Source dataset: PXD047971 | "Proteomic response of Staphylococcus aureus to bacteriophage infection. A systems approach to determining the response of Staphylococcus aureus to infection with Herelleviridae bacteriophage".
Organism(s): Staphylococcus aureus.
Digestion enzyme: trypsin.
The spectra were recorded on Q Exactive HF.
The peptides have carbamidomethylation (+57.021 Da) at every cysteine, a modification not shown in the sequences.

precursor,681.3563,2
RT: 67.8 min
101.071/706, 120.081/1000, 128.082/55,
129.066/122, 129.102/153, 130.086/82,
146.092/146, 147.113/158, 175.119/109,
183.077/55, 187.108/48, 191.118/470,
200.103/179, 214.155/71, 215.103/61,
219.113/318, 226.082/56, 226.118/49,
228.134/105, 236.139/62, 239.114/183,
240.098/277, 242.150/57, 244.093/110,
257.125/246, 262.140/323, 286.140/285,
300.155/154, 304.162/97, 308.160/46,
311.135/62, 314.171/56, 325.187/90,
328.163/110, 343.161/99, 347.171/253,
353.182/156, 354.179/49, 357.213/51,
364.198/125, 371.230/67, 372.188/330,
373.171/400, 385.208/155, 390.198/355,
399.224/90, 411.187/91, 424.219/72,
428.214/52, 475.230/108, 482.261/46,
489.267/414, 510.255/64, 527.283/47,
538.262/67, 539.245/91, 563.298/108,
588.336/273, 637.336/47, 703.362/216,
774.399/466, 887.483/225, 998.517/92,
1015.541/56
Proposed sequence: FAQQIADVVQDK (almost certain)
Calculated mass: 1360.6987 Da
Mass error: -0.5 ppm
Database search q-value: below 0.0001
Organism: Staphylococcus aureus
Neutral mass: 1360.698 Da
Annotation: 101.071 -> immonium Q, 120.081 -> immonium F, 129.102 -> y1-H2O, 130.086 -> y1-NH3, 147.113 -> y1, 187.108 -> int. DV-CO, 191.118 -> a2, 200.103 -> int. AQ, 214.155 -> int. QI-CO, 215.103 -> int. DV, 219.113 -> b2, 228.134 -> int. VQ, 242.150 -> int. QI, 244.093 -> int. QD, 257.125 -> int. QQ, 262.140 -> y2, 286.140 -> int. ADV, 300.155 -> int. IAD, 314.171 -> int. DVV, 328.163 -> int. AQQ, 343.161 -> int. VQD, 347.171 -> b3, 372.188 -> y3-H2O, 373.171 -> y3-NH3, 385.208 -> int. ADVV, 390.198 -> y3, 399.224 -> int. IADV, 428.214 -> int. QIAD, 475.230 -> b4, 489.267 -> y4, 563.298 -> y10-H2O(2+), 588.336 -> y5, 703.362 -> y6, 774.399 -> y7, 887.483 -> y8, 998.517 -> y9-NH3, 1015.541 -> y9